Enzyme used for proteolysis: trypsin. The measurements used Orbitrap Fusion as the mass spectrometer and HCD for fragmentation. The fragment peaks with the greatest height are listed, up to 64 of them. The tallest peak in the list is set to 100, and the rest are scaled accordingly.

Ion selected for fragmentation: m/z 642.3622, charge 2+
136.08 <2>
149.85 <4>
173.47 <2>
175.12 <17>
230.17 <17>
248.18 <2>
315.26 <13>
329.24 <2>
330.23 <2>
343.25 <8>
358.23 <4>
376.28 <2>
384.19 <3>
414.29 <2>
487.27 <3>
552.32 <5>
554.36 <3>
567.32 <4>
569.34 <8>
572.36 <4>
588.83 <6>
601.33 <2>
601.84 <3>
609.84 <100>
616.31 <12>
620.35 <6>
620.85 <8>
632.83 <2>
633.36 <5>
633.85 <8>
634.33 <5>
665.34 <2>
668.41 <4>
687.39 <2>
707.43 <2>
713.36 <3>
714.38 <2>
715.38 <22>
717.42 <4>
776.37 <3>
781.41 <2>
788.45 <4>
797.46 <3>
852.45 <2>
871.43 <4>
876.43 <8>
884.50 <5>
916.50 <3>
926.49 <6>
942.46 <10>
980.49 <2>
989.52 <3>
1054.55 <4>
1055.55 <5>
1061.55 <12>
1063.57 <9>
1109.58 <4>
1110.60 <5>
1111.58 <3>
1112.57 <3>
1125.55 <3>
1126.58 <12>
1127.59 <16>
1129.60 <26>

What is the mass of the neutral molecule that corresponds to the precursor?
1282.710 Da, obtained as 2 × (m/z − 1.00728).

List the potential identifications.
(+229.16)-QEEVPPTVR
Posterior probability: 98%

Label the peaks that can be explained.
- 175.12: y1
- 569.34: y5
- 668.41: y6
- 797.46: y7
- 926.49: y8
- 358.23: b1
- 487.27: b2
- 616.31: b3
- 715.38: b4
- 552.32: y5-17
- 330.23: a1
- 687.39: a4
- 633.36: precursor-18^2+
- 633.85: precursor-17^2+
- 230.17: intact tag

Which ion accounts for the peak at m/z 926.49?
That's y8 at m/z 926.49, in other words the last 8 residues (EEVPPTVR), charge 1+.

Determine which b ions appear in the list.
b1, b2, b3 and b4.

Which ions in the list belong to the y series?
y1, y5, y6, y7 and y8.